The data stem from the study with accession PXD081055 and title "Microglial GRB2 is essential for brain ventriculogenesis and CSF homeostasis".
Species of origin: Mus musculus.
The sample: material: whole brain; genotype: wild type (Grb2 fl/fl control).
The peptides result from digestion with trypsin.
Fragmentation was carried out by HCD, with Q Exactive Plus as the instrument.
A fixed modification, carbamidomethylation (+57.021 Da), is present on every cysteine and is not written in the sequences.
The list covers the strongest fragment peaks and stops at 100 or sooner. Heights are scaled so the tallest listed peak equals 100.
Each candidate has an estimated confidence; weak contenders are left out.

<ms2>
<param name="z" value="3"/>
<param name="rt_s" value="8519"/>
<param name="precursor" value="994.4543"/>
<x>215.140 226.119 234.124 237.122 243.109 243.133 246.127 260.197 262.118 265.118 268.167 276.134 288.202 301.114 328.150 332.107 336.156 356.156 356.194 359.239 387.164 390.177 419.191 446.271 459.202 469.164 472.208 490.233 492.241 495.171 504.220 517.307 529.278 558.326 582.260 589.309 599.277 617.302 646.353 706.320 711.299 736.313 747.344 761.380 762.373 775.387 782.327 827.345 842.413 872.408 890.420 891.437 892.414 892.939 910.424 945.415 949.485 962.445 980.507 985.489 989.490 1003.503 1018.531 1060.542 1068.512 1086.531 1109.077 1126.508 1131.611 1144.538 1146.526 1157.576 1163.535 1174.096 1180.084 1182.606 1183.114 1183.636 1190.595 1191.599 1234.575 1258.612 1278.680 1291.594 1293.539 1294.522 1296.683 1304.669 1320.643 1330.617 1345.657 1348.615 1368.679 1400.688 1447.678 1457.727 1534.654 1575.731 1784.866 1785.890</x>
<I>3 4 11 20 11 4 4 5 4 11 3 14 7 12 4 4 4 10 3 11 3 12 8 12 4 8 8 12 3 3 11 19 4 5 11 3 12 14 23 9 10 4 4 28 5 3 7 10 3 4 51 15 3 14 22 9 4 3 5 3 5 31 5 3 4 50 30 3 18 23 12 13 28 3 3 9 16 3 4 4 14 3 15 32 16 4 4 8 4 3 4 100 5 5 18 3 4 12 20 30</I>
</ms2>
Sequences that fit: {"GQDANLEAYTDDLGAVGGACLEDEASALR": "very high, 99%"}
Modifications: only the fixed ones
Elemental formula: C122H193N35O50S
Theoretical neutral mass: 2980.3356 Da
Precursor error: +1.8 ppm
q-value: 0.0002
From protein: WD repeat domain phosphoinositide-interacting protein 2 (Wipi2, Q80W47)
Position in protein: 402-430
Species: Mus musculus
Ions assigned: 215.140 is int. LE-28, 237.122 is int. YT-28, 243.133 is int. LE, 265.118 is int. YT, 288.202 is y2, 301.114 is b3, 332.107 is int. TDD, 336.156 is int. AYT, 359.239 is y3, 446.271 is y4, 469.164 is b5-17, 495.171 is int. YTDD, 517.307 is y5, 599.277 is b6, 646.353 is y6, 711.299 is b7-17, 761.380 is y7, 782.327 is b8-17, 872.408 is y8-18, 890.420 is y8, 985.489 is y9-18, 1003.503 is y9, 1163.535 is y10, 1234.575 is y11, 1291.594 is y12, 1348.615 is y13, 1447.678 is y14, 1534.654 is b15, 1575.731 is y16